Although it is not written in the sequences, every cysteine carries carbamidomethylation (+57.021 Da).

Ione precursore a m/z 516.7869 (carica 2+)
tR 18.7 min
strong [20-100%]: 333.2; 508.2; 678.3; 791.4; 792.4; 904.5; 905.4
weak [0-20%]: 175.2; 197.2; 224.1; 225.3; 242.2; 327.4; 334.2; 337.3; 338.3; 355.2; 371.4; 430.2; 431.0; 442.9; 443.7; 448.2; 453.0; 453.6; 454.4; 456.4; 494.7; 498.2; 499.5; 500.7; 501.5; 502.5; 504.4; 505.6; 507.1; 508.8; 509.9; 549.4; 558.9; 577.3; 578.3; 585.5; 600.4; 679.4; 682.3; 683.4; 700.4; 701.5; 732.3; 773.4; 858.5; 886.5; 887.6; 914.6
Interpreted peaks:
- y3 +SAR, 333.2
- y4 +D, 448.2
- y5 +E, 577.3
- y6 +T, 678.3
- y7 +L, 791.4
- y8 +I, 904.5
- b2 +KI, 242.2
- b3 +L, 355.2
- b4 +T, 456.4
- b5 +E, 585.5
- b6 +D, 700.4
- b8 +SA, 858.5
- y4-18, 430.2
- y7-18, 773.4
- y8-18, 886.5
- b2-17, 225.3
- b3-18, 337.3
- b3-17, 338.3
- precursor-18^2, 508.2
- y5 isotope, 578.3
- y6 isotope, 679.4
- b6 isotope, 701.5
- y7 isotope, 792.4
- y8-18 isotope, 887.6
- y8 isotope, 905.4
Putative peptide: KILTEDSAR
ID confidence: 99%
Mods: none | Formula: C43H77N13O16 | Monoisotopic mass: 1031.5611 Da | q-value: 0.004 | Observed mass: 1031.559 Da | Specificity: one end was not made by the enzyme

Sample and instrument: The analysed material came from Arabidopsis thaliana. Proteins were digested with trypsin. Mass spectrometer: LTQ Orbitrap. Fragmentation method: CID. Fragment tolerance: 0.5 m/z.